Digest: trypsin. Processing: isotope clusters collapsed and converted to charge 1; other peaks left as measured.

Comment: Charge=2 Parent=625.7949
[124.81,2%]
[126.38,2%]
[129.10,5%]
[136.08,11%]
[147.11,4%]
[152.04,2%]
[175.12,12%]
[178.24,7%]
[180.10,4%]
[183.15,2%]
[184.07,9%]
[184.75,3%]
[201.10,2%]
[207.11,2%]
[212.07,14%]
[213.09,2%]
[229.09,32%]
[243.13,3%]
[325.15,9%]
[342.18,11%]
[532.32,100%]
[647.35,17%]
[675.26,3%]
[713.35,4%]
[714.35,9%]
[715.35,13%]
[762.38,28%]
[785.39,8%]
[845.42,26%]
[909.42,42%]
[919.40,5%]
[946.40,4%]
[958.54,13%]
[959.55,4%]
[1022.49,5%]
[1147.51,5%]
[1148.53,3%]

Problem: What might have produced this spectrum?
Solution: NNIM[Oxidation]DDPFIR (firm)

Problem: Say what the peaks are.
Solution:
y1: 175.12
a2: 201.10
b2-NH3: 212.07
int DP: 213.09
b2: 229.09
b3-NH3: 325.15
b3: 342.18
y4: 532.32
y5: 647.35
y6: 762.38
y7-CH4SO: 845.42
y7: 909.42
y8: 1022.49

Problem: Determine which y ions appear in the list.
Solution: y1, y4, y5, y6, y7 and y8.

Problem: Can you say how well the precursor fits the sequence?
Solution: -0.7 ppm, based on a calculated m/z of 625.7953.

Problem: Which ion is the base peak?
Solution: Peak m/z 532.32 -> y4: the last 4 residues (PFIR), charge 1+.